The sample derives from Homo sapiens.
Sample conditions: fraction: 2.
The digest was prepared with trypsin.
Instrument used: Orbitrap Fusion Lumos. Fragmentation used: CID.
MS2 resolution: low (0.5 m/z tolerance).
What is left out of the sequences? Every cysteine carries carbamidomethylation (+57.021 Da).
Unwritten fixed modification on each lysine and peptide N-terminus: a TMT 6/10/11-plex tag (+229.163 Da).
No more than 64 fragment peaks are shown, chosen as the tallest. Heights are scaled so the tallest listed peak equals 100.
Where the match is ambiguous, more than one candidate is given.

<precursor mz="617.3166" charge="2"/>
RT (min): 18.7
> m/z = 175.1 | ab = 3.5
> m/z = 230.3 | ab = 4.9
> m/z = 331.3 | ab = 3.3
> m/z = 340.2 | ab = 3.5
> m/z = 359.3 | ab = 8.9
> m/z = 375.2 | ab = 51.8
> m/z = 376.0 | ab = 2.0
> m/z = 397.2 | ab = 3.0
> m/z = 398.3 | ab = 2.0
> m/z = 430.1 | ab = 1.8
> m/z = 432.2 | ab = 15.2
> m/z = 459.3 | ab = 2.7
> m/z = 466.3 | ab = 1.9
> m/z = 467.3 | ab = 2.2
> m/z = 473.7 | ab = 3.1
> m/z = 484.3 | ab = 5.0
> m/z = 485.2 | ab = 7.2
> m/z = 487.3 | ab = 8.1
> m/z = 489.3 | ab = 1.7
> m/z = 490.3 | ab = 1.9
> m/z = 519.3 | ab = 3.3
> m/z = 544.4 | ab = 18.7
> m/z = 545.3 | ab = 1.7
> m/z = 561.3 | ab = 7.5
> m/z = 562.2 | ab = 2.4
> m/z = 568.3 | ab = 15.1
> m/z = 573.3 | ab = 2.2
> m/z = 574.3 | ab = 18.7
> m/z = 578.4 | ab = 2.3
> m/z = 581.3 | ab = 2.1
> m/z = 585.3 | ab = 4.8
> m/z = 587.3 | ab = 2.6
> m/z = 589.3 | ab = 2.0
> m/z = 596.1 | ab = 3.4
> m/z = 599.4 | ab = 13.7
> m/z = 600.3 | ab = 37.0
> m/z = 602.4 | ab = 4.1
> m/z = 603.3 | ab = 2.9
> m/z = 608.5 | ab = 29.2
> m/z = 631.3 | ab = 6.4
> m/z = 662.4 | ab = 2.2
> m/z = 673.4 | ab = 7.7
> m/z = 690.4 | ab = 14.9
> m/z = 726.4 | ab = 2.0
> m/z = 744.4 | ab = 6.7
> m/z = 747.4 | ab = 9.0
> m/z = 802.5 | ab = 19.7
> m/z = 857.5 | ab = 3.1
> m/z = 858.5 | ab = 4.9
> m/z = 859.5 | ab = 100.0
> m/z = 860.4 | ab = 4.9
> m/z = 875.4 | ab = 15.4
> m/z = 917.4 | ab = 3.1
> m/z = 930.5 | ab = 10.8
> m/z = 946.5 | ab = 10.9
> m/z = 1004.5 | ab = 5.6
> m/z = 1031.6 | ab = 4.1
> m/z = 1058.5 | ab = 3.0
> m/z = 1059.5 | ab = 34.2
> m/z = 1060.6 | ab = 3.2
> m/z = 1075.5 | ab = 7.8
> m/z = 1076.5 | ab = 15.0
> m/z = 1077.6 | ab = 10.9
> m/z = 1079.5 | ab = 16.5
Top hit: SDEEGQALR (99%)
Formula: C47[13C]4H85N14[15N]O20
Calculated mass: 1232.6200 Da
Precursor mass error: -1.1 ppm
Explained intensity: 36%
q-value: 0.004
From protein: Ras-related protein Rab-17 (RAB17, Q9H0T7)
Organism: Homo sapiens
Peaks accounted for: y1+ (175.1), y3+ (359.3), b2+ (432.2), y8++ (459.3), y4+ (487.3), y5+ (544.4), y5+ M+1 (545.3), b3+ (561.3), b3+ M+1 (562.2), precursor-H2O++ (608.5), y6+ (673.4), b4+ (690.4), b5+ (747.4), y7+ (802.5), b6-H2O+ (857.5), b6-NH3+ (858.5), b6+ (875.4), y8+ (917.4), b7+ (946.5), a8+ (1031.6), b8+ (1059.5), b8+ M+1 (1060.6)